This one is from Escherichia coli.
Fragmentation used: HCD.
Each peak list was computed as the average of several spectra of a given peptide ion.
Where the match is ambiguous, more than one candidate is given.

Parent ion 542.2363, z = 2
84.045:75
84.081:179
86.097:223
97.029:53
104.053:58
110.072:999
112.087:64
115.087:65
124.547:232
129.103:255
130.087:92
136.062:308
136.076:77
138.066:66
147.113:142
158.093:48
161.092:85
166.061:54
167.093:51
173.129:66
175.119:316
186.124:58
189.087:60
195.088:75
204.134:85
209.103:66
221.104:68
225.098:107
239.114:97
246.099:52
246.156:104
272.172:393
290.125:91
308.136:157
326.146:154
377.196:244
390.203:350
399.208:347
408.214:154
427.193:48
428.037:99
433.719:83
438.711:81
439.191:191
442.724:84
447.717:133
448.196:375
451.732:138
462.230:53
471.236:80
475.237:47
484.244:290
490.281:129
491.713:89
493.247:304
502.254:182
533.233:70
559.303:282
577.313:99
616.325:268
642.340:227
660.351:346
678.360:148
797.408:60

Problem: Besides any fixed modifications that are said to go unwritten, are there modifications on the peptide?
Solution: Yes. To report: phosphorylation on S5.

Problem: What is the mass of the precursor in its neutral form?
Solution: 1082.458 Da [(m/z − 1.00728) × 2].

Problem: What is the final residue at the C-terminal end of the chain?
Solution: The residue is arginine (R).

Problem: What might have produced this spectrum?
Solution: {"TSHTS(ph)IMAR": 0.85, "TSHT(ph)SIMAR": 0.10}
The site of the modification is ambiguous.

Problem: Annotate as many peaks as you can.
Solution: immonium L/I = 86.097, immonium M = 104.053, immonium H = 110.072, immonium R-NH3 = 112.087, y1-NH3 = 158.093, a2 = 161.092, y1 = 175.119, b2 = 189.087, int. HT-H2O = 221.104, int. SH = 225.098, int. HT = 239.114, y2 = 246.156, b3-H2O = 308.136, b3 = 326.146, y3 = 377.196, y7-H3PO4^2 = 399.208, b4 = 427.193, y7-H2O^2 = 439.191, y8-H3PO4^2 = 442.724, y7^2 = 448.196, y4 = 490.281, y8^2 = 491.713, precursor-H3PO4^2 = 493.247, precursor-H2O^2 = 533.233, y5-H3PO4 = 559.303, y6-H3PO4 = 660.351, y7-H3PO4 = 797.408

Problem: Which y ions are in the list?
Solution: y1, y2, y3, y4, y7 and y8.

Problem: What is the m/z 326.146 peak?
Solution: mz=326.146; ion=b3; description=the first 3 residues (TSH), charge 1+

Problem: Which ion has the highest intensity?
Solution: That peak, m/z 110.072, is immonium H: the immonium ion of histidine.